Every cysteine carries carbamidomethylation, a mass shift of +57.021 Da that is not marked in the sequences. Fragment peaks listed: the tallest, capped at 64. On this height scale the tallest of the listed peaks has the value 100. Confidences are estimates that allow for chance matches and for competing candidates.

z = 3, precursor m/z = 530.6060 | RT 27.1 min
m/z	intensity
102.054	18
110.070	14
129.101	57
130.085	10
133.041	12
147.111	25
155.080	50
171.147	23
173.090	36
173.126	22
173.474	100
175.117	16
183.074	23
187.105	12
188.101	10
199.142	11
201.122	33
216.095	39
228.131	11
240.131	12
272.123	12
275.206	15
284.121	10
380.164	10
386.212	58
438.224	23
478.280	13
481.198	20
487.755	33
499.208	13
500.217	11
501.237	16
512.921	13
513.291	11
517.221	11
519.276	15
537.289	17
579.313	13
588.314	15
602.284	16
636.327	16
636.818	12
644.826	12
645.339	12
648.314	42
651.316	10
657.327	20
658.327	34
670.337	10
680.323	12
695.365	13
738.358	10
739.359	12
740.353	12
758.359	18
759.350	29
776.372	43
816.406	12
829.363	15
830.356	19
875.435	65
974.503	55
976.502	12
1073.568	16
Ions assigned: 147.111: y_1, 275.206: y_2, 519.276: y_4, 648.314: y_5, 776.372: y_6, 875.435: y_7, 438.224: y_7++, 974.503: y_8, 487.755: y_8++, 1073.568: y_9, 537.289: y_9++, 644.826: y_11++, 695.365: y_12++, 517.221: b_5, 129.101: y_1-H2O, 130.085: y_1-NH3, 758.359: y_6-H2O, 759.350: y_6-NH3, 636.327: y_11-NH3++, 183.074: b_2-H2O, 284.121: b_3-H2O, 499.208: b_5-H2O, 102.054: a_1, 173.090: a_2, 171.147: internal-VV-CO, 173.126: internal-TV-CO, 188.101: internal-TN-CO, 199.142: internal-VV, 201.122: internal-TV, 216.095: internal-TN, 228.131: internal-VQ
Putative peptide: EATNTVVVQEDEKK - very strong
Formula: C66H112N18O27; Calculated monoisotopic mass: 1588.7944 Da; Error: +1.1 ppm; Bonds covered: 10 of 13; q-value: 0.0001; Observed mass: 1588.796 Da; Stretches of unproven order: E1-A2, N4-T5, D11-E12

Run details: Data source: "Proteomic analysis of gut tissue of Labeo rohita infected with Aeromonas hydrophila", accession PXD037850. Biological source: Labeo rohita. Sample conditions: material: intestine tissue; treatment: vehicle (PBS injection); time: 48 hours post infection. The digest was prepared with trypsin. Instrument: Orbitrap Fusion, HCD.